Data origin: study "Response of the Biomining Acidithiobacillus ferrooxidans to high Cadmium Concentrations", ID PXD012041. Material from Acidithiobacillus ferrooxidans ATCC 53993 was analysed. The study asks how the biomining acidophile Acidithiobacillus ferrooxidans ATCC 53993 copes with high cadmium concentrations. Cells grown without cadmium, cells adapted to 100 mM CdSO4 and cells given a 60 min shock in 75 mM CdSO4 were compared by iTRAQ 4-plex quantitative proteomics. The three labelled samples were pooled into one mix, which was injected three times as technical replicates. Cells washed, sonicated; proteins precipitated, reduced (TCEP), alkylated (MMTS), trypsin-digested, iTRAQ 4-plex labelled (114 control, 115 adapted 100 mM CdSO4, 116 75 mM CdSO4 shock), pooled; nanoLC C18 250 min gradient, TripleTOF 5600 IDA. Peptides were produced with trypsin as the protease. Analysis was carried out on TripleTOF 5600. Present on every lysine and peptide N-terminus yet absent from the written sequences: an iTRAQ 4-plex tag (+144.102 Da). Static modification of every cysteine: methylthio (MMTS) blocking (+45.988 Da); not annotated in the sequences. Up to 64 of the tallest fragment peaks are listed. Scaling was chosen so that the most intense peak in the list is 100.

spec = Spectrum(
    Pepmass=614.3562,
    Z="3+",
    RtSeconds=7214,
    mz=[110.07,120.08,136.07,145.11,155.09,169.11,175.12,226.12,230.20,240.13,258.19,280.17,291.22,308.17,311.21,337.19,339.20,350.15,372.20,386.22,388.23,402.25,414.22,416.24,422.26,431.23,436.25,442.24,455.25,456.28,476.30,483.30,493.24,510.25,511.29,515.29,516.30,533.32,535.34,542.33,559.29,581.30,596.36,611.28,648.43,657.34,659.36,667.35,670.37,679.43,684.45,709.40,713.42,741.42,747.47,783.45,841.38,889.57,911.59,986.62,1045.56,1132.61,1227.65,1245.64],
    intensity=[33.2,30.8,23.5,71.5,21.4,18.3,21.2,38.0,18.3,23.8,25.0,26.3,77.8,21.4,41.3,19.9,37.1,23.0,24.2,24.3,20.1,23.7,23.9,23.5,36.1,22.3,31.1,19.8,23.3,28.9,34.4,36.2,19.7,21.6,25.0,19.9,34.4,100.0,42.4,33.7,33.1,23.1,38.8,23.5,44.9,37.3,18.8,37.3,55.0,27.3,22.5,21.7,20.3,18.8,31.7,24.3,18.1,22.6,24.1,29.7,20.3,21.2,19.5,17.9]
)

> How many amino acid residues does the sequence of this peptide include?
15 amino acid residues.

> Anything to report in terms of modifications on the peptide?
Negative.

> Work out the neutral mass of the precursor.
Applying (m/z − 1.00728) × 3 yields 1840.047 Da.

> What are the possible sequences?
LPGAILSFDLHGGQK
Assignment confidence: 0.99

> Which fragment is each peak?
- 533.32: y4
- 291.22: y1
- 670.37: y5
- 226.12: internal-PGA
- 339.20: internal-PGAI
- 483.30: b4
- 516.30: y4-NH3
- 476.30: y3
- 110.07: Imm-H
- 120.08: Imm-F
- 258.19: b1
- 783.45: y6
- 402.25: y2-NH3
- 308.17: internal-LHG
- 1132.61: y9
- 1045.56: y8
- 1227.65: y10-H2O
- 230.20: a1

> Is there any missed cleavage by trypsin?
No site was missed.

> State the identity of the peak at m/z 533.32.
The ion y4 gives the peak at m/z 533.32; it corresponds to the last 4 residues (GGQK), charge 1+.

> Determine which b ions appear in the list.
b1 and b4.